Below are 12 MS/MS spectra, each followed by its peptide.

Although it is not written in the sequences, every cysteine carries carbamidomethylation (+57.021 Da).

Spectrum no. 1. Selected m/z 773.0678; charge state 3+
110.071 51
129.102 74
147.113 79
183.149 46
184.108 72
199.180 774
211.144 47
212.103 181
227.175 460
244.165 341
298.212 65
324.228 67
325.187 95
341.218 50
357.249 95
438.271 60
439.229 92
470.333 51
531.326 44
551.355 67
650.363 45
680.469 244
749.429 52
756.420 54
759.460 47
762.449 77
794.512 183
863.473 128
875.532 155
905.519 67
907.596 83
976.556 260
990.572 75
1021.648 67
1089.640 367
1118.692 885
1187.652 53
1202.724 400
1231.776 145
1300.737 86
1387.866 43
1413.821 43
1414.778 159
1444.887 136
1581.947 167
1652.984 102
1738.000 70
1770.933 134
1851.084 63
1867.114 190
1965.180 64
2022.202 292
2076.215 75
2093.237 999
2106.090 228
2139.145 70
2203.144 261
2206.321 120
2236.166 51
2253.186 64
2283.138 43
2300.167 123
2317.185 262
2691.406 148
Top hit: NPPTHPSYFEM[+15.9949]IKDAIVTLK
Est. probability: 0.90
Lower-ranked matches: none close
Elemental formula: C106H165N25O31S; Bonds covered: 5 of 19; Measured neutral mass: 2316.182 Da
Ions assigned: precursor 2317.185; y19 2203.144; y18 2106.090; b2 212.103; y15 1770.933; y1 147.113; y1-H2O 129.102; a2 184.108; y19-CH4SO 2139.145; Imm-H 110.071; y7 759.460

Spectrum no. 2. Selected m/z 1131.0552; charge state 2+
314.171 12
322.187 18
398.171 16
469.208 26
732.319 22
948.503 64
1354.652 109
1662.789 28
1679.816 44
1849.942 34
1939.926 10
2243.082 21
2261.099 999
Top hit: SYFALPLDYQDFPRPEFR
Est. probability: 0.90
Lower-ranked matches: none close
Elemental formula: C108H149N25O29; Bonds covered: 6 of 17; Measured neutral mass: 2260.096 Da
Ions assigned: precursor 2261.099; y10 1354.652; y7 948.503; y13 1679.816; y13-NH3 1662.789; b4 469.208; int PLDYQD 732.319; y2 322.187; b3 398.171; b16 1939.926

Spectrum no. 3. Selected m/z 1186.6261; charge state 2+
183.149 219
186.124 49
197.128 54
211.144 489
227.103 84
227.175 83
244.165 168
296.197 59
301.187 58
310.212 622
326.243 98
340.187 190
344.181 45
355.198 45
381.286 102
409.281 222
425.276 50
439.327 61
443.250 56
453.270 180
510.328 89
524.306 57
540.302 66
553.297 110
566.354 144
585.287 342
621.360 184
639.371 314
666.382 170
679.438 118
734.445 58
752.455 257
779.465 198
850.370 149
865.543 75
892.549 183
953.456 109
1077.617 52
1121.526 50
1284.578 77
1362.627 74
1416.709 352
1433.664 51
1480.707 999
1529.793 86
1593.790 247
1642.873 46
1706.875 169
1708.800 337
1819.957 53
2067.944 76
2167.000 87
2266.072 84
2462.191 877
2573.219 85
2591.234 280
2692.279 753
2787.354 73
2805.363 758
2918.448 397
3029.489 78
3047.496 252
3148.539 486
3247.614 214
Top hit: NVPELIILPVYSALPSEM[+15.9949]QSR
Est. probability: 0.90
Lower-ranked matches: none close
Elemental formula: C106H174N26O33S; Bonds covered: 7 of 20; Measured neutral mass: 2371.238 Da
Ions assigned: y13 1480.707; y13-CH4SO 1416.709; y14 1593.790; b7 779.465; b8 892.549; b6 666.382; y15 1706.875; y7 850.370; b5 553.297; y14-CH4SO 1529.793; y11 1284.578; y16 1819.957; y10 1121.526; a2 186.124; y15-CH4SO 1642.873

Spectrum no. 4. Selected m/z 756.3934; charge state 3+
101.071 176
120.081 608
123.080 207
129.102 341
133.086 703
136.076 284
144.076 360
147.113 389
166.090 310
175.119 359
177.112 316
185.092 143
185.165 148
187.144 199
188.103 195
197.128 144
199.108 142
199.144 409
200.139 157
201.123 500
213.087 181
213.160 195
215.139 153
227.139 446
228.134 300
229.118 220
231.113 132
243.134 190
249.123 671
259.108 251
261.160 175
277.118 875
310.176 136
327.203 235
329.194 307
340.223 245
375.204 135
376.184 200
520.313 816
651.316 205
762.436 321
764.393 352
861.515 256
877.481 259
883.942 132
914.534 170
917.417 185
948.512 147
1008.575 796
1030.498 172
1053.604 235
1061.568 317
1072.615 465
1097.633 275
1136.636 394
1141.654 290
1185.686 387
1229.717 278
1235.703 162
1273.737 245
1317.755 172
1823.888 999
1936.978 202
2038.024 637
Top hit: IFVGNLPFSADSAALAELFER
Est. probability: 0.90
Lower-ranked matches: none close
Elemental formula: C105H159N25O31; Bonds covered: 5 of 20; Measured neutral mass: 2266.158 Da
Ions assigned: Imm-F 120.081; y1 175.119; y6 764.393; y7 877.481; b2 261.160; y8 948.512

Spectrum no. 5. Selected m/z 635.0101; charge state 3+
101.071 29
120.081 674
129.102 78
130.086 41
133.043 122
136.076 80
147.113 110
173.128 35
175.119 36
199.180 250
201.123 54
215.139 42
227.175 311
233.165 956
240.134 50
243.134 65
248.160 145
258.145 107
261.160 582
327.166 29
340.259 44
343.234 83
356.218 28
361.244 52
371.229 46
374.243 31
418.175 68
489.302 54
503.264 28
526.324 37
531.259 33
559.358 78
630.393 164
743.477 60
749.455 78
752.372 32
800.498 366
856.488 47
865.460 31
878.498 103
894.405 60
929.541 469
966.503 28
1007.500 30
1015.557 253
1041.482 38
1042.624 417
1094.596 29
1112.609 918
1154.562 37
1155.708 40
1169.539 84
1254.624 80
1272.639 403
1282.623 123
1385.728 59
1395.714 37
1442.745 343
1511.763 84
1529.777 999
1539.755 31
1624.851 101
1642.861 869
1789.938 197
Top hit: LFLSGLCPHELFQLTK
Est. probability: 0.99
Lower-ranked matches: none close
Elemental formula: C89H139N21O23S; Bonds covered: 14 of 15; Measured neutral mass: 1902.008 Da
Ions assigned: y13 1529.777; a2 233.165; y9 1112.609; y14 1642.861; Imm-F 120.081; b2 261.160; y10 1272.639; y12 1442.745; y8 1015.557; y15 1789.938; y2 248.160; Imm-C(cam) 133.043; y1 147.113; int LSG 258.145; y7 878.498; y14-H2O 1624.851; y13-H2O 1511.763; y3-H2O 343.234; y10-H2O 1254.624; y6 749.455; y1-H2O 129.102; int SGLC 418.175; int EL 243.134; y11 1385.728; y4 489.302; int LS 201.123; y3 361.244; int LSG-H2O 240.134; int LSGL 371.229; int LT 215.139; y1-NH3 130.086; b10 1154.562; int LS-CO 173.128; int PHELFQ 752.372; b3 374.243; Imm-Q 101.071; y9-H2O 1094.596

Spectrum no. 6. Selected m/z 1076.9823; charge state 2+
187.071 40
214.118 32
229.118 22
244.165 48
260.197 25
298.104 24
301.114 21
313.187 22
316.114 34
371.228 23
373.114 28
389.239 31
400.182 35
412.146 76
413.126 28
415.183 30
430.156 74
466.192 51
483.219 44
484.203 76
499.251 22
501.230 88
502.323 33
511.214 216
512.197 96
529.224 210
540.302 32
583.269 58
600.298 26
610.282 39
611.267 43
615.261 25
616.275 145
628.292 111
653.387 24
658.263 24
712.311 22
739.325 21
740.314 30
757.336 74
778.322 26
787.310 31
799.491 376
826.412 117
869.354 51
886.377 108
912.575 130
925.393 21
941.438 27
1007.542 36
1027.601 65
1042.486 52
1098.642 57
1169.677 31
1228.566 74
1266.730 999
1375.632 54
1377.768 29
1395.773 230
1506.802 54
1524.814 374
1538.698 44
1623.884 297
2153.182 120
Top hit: DALDAEYFWTDPLPCDPK
Est. probability: 0.90
Lower-ranked matches: none close
Elemental formula: C98H137N21O32S; Bonds covered: 10 of 17; Measured neutral mass: 2151.950 Da
Ions assigned: y5 616.275; y7 826.412; y10 1228.566; y11 1375.632; y9 1042.486; y2 244.165; y12 1538.698; b2 187.071; b4 415.183; y8 941.438; b7 778.322; b6 615.261; b8 925.393

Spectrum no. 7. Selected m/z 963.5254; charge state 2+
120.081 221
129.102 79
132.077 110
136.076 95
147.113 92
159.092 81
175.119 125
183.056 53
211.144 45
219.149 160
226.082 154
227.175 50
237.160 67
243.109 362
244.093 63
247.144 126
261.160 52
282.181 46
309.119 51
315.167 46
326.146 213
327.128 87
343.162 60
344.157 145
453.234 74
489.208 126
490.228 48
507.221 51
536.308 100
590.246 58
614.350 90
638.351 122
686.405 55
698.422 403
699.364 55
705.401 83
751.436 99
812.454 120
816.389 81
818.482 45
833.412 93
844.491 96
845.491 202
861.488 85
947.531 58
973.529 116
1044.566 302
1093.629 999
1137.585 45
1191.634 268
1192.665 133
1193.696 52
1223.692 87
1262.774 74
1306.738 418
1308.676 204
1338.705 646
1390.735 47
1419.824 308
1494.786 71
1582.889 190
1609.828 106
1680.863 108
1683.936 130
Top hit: NQTYLNVPAILYFLEK
Est. probability: 0.99
Lower-ranked matches: none close
Elemental formula: C92H140N20O25; Bonds covered: 9 of 15; Measured neutral mass: 1925.036 Da
Ions assigned: y9 1093.629; y11 1306.738; b2 243.109; y12 1419.824; Imm-F 120.081; b3-H2O 326.146; y13 1582.889; b2-NH3 226.082; b3 344.157; y14 1683.936; b4-H2O 489.208; y6 812.454; y4 536.308; Imm-Y 136.076; b7 833.412; y1 147.113; b3-NH3 327.128; int PAILYF 705.401; b7-NH3 816.389; y1-H2O 129.102; y5 699.364; int FL 261.160; b4 507.221; int IL 227.175; b12 1390.735; int PAI 282.181

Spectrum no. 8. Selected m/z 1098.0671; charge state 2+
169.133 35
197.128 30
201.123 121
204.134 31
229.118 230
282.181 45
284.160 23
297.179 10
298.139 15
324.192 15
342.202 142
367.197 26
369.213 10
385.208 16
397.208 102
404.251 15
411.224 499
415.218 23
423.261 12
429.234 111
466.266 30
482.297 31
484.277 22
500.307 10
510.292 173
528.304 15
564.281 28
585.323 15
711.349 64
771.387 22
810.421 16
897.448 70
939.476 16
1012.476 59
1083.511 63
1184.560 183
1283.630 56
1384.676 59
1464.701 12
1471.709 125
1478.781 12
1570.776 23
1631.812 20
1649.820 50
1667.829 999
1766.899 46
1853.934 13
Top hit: DILSVPVSTVTADSVFCTVGK
Est. probability: 0.99
Lower-ranked matches: none close
Elemental formula: C96H159N23O33S; Bonds covered: 17 of 20; Measured neutral mass: 2194.120 Da
Ions assigned: y16 1667.829; b4-H2O 411.224; b2 229.118; y11 1184.560; b5-H2O 510.292; b3 342.202; y14 1471.709; a2 201.123; b4 429.234; y8 897.448; y6 711.349; y10 1083.511; y9 1012.476; y13 1384.676; y12 1283.630; y16-H2O 1649.820; y17 1766.899; int VP-CO 169.133; y2 204.134; int VP 197.128; y5 564.281; int SVP 284.160; y15 1570.776; int PVSTV 484.277; y7 810.421; int PVST 385.208; y4 404.251; b3-H2O 324.192; int PVSTVT 585.323; b5 528.304; y18 1853.934; a5 500.307

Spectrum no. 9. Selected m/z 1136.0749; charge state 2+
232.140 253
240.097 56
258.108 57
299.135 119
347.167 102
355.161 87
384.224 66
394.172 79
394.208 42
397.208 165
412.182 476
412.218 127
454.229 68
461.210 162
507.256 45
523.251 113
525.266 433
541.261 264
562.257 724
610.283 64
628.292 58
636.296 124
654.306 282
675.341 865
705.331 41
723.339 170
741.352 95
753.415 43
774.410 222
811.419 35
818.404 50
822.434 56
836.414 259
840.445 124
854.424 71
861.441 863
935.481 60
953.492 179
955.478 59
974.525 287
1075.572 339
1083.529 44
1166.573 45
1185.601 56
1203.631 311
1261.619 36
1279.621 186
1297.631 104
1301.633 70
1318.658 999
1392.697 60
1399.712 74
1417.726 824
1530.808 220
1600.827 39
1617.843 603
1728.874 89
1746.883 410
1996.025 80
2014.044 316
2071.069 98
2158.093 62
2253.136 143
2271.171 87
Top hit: [+42.0106]-ASGPGLESLVDQTISVITNDGR
Est. probability: 0.99
Lower-ranked matches: none close
Elemental formula: C95H159N27O37; Bonds covered: 20 of 21; Measured neutral mass: 2270.135 Da
Ions assigned: y12 1318.658; y6 675.341; y8 861.441; y13 1417.726; y5 562.257; y15 1617.843; b5 412.182; b6 525.266; y16 1746.883; y10 1075.572; y19 2014.044; y11 1203.631; y9 974.525; b7 654.306; b9-H2O 836.414; y2 232.140; y7 774.410; y14 1530.808; b13-H2O 1279.621; b10 953.492; int PGLE 397.208; y4 461.210; b7-H2O 636.296; int SGPG 299.135; b13 1297.631; y3 347.167; y20 2071.069; y16-H2O 1728.874; b4 355.161; y19-H2O 1996.025; b5-H2O 394.172; y13-H2O 1399.712; b9 854.424; y12-NH3 1301.633; y21 2158.093; b10-H2O 935.481; b14-H2O 1392.697; b3 258.108; b3-H2O 240.097; b6-H2O 507.256; y15-NH3 1600.827

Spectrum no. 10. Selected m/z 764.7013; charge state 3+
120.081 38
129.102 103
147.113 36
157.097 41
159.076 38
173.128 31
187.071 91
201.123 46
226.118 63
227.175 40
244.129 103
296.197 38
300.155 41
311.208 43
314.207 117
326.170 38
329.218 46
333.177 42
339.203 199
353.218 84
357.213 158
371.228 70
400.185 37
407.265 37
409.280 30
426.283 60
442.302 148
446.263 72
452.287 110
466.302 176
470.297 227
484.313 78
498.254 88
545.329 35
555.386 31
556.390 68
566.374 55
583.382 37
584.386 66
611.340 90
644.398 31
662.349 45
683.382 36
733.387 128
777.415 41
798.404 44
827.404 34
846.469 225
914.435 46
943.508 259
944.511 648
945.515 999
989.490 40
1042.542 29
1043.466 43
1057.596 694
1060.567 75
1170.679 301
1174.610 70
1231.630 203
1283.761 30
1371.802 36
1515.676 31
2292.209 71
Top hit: TKFEASLPDIM[+15.9949]ESFNDLYR
Est. probability: 0.90
Lower-ranked matches: none close
Elemental formula: C102H154N24O34S; Bonds covered: 4 of 18; Measured neutral mass: 2291.082 Da
Ions assigned: y7 914.435; b7 777.415; b9 989.490; Imm-F 120.081; y6 827.404; y12 1515.676

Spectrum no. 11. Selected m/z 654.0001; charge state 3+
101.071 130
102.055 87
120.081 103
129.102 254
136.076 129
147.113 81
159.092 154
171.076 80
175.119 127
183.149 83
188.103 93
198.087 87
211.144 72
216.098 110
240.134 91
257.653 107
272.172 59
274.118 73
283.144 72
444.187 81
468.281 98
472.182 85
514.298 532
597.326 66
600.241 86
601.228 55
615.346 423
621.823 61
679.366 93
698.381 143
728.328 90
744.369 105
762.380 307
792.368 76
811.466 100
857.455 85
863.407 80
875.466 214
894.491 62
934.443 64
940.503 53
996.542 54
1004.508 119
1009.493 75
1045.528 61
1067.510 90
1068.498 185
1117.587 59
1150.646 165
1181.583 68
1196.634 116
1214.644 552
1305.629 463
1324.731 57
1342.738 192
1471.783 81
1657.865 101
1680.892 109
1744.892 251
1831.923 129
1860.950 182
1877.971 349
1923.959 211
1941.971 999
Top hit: QSSWEKPLELM[+15.9949]TPLER
Est. probability: 0.99
Lower-ranked matches: none close
Elemental formula: C86H138N22O28S; Bonds covered: 13 of 15; Measured neutral mass: 1958.978 Da
Ions assigned: y10 1214.644; y4 514.298; y5 615.346; y6 762.380; y14 1744.892; y7 875.466; y11 1342.738; b9-NH3 1068.498; y10-CH4SO 1150.646; Imm-W 159.092; y6-CH4SO 698.381; a1 101.071; y15 1831.923; y1 175.119; y8 1004.508; y10-H2O 1196.634; b2 216.098; y14-CH4SO 1680.892; y4++ 257.653; y6-H2O 744.369; y13 1657.865; y7-CH4SO 811.466; int EKPL 468.281; a2 188.103; b9-H2O 1067.510; b2-H2O 198.087; Imm-E 102.055; b5-H2O 600.241; y7-H2O 857.455; b4-NH3 472.182; int PL-CO 183.149; y12 1471.783; int SW 274.118; int PL 211.144; b10-NH3 1181.583; y9 1117.587; y11-H2O 1324.731; b5-NH3 601.228; y8-CH4SO 940.503

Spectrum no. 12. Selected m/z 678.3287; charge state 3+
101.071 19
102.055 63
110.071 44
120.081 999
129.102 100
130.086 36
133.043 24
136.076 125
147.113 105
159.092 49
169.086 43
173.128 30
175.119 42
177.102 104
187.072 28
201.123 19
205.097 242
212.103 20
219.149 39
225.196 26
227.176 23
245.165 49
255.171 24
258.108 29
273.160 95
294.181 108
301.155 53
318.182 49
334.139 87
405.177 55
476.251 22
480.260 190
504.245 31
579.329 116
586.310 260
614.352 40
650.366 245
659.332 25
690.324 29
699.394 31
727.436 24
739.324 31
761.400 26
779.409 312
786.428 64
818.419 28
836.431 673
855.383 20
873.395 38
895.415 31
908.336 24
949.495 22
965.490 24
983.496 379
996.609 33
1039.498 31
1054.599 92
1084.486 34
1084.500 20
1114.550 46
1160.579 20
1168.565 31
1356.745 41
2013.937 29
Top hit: VFCVHTEPNYSLPWQR
Est. probability: 0.90
Lower-ranked matches: none close
Elemental formula: C93H133N25O25S; Bonds covered: 6 of 15; Measured neutral mass: 2031.964 Da
Ions assigned: Imm-F 120.081; y4 586.310; Imm-Y 136.076; y6 786.428; Imm-E 102.055; Imm-W 159.092; Imm-H 110.071; y1 175.119; a2 219.149; b7 873.395; b9 1084.486; y5 699.394; Imm-C(cam) 133.043; y7 949.495; b7-H2O 855.383; y9 1160.579; Imm-Q 101.071

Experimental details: Origin (species): Nicotiana benthamiana. Protease: trypsin. Multiply charged fragments may be listed at their singly charged m/z, since the data were charge-deconvoluted.